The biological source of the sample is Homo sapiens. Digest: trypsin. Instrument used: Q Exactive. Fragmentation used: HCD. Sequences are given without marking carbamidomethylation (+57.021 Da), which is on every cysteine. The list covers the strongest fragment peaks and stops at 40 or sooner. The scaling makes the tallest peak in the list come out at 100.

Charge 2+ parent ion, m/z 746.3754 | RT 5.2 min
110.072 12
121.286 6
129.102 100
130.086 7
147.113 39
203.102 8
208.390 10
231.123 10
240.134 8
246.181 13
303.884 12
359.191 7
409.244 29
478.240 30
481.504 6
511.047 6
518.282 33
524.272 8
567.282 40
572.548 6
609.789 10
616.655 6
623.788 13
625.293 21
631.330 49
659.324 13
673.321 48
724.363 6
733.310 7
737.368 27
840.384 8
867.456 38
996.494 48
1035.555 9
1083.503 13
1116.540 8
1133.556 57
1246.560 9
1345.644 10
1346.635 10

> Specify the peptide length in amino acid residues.
The peptide is 12 residues long.

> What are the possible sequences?
- TEKHESQKDYVK: 99%

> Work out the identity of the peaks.
147.113 is y1, 246.181 is y2, 409.244 is y3, 524.272 is y4, 867.456 is y7, 996.494 is y8, 1133.556 is y9, 567.282 is y9++, 631.330 is y10++, 359.191 is b3, 625.293 is b5, 840.384 is b7, 1083.503 is b9, 1246.560 is b10, 623.788 is b10++, 1345.644 is b11, 673.321 is b11++, 129.102 is y1-H2O, 130.086 is y1-NH3, 478.240 is b4-H2O, 203.102 is a2, 737.368 is parent-H2O++, 110.072 is immonium H

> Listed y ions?
y1, y2, y3, y4, y7, y8, y9 and y10.

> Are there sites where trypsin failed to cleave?
2 altogether: after K3 and K8.